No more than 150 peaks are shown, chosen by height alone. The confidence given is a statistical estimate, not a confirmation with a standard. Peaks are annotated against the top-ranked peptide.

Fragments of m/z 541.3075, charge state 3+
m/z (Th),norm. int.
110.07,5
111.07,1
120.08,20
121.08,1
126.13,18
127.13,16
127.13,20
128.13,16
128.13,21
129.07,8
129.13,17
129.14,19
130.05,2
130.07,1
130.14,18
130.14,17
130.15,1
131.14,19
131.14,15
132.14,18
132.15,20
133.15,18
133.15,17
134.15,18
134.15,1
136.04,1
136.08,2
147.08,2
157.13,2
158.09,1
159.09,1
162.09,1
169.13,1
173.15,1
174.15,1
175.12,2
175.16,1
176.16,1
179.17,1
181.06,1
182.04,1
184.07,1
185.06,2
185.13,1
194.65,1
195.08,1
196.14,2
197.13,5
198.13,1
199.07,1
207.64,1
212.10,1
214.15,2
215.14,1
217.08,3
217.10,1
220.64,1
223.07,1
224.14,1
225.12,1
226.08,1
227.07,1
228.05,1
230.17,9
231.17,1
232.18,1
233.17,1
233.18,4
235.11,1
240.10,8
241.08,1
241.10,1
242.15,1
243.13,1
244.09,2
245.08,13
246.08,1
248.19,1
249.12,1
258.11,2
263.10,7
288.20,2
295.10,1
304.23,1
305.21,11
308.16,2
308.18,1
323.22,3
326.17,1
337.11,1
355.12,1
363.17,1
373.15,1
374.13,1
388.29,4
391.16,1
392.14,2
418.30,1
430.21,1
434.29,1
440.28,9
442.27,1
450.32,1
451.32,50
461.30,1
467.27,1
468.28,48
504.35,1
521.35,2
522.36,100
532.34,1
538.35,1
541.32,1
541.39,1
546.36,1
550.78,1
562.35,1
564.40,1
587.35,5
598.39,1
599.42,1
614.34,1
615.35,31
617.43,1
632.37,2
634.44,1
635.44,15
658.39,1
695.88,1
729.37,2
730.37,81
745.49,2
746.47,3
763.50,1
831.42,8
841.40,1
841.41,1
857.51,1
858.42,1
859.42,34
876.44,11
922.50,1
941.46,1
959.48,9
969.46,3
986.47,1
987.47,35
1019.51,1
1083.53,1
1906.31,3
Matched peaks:
451.32 → y1
522.36 → y2
635.44 → y3
763.50 → y4
468.28 → b1
615.35 → b2
730.37 → b3
859.42 → b4
987.47 → b5
434.29 → y1-NH3
504.35 → y2-H2O
617.43 → y3-H2O
745.49 → y4-H2O
746.47 → y4-NH3
841.40 → b4-H2O
969.46 → b5-H2O
1083.53 → b6-NH3
440.28 → a1
587.35 → a2
831.42 → a4
959.48 → a5
157.13 → int(IA-CO)
185.13 → int(IA)
214.15 → int(QI-CO)
217.08 → int(DE-CO)
227.07 → int(DE-H2O)
235.11 → int(FD-CO)
240.10 → int(EQ-H2O)
242.15 → int(QI)
245.08 → int(DE)
258.11 → int(EQ)
263.10 → int(FD)
374.13 → int(FDE-H2O)
392.14 → int(FDE)
120.08 → F immonium
136.08 → Y immonium
305.21 → tag ion
126.13 → reporter
127.13 → reporter
127.13 → reporter
128.13 → reporter
128.13 → reporter
129.13 → reporter
129.14 → reporter
130.14 → reporter
130.14 → reporter
130.15 → reporter
131.14 → reporter
131.14 → reporter
132.14 → reporter
132.15 → reporter
133.15 → reporter
133.15 → reporter
134.15 → reporter
134.15 → reporter
121.08 → F immonium iso1
241.10 → int(EQ-H2O) iso1
246.08 → int(DE) iso1
Call: [TMTpro]-YFDEQIAK[TMTpro] [confident]
Mods: a TMTpro tag on the N-terminus and a TMTpro tag on K8
Elemental formula: C63[13C]14H118N12[15N]4O21
Theoretical neutral mass: 1620.9009 Da
Intensity explained: 88%
From protein: D-beta-hydroxybutyrate dehydrogenase, mitochondrial (BDH1, A0A9F5JFF0)
Position in protein: 281-288
Protein's organism: Python bivittatus
Observed mass: 1620.901 Da
Order taken from the database: none

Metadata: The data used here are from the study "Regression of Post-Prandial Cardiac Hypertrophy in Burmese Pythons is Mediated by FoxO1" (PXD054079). Sampled organism(s): Python bivittatus. Sample details: material: heart ventricle tissue; mixed: pooled feeding timepoints (TMT multiplex). The proteins had been digested by trypsin. Instrument of acquisition: Q Exactive HF-X. Charge deconvolution was applied to those fragments whose charge was readable.